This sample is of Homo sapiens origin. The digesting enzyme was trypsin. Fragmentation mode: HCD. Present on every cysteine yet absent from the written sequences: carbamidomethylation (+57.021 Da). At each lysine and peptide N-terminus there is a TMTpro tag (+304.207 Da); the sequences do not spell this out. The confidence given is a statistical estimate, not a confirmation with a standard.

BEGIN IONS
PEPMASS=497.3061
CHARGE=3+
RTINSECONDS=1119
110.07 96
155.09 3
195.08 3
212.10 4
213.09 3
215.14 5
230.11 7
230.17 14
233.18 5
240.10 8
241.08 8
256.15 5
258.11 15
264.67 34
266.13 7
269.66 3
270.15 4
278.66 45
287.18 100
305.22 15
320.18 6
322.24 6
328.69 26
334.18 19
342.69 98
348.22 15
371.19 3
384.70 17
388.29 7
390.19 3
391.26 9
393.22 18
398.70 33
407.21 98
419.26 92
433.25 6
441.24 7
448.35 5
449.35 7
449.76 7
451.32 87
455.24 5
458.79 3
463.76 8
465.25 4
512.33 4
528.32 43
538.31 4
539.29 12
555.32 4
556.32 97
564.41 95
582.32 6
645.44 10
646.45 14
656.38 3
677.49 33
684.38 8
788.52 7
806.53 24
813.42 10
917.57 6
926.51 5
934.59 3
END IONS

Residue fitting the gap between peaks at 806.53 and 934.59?
Taking the difference yields 128.06, in agreement with glutamine (Q), residue mass 128.06.

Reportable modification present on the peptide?
No reportable modification.

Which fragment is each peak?
imm H = 110.07 | internal-QE-CO = 230.11 | internal-QE-H2O = 240.10 | internal-QE = 258.11 | internal-HQ = 266.13 | b2-H2O²⁺ = 269.66 | b2-NH3²⁺ = 270.15 | b2²⁺ = 278.66 | tag ion = 305.22 | b3-NH3²⁺ = 334.18 | b3²⁺ = 342.69 | internal-QEI = 371.19 | a1 = 391.26 | b4-NH3²⁺ = 398.70 | b4²⁺ = 407.21 | b1 = 419.26 | y1 = 451.32 | b5-NH3²⁺ = 455.24 | y5-H2O²⁺ = 458.79 | b5²⁺ = 463.76 | a2 = 528.32 | b2-H2O = 538.31 | b2-NH3 = 539.29 | b2 = 556.32 | y2 = 564.41 | a3 = 656.38 | y3 = 677.49 | b3 = 684.38 | y4-H2O = 788.52 | y4 = 806.53 | b4 = 813.42 | y5-NH3 = 917.57 | b5 = 926.51 | y5 = 934.59

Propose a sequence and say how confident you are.
NHQEILK, probability 0.99

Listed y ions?
y1, y2, y3, y4 and y5.

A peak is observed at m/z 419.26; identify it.
The ion at m/z 419.26 is b1, corresponding to the first residue (N), charge 1+.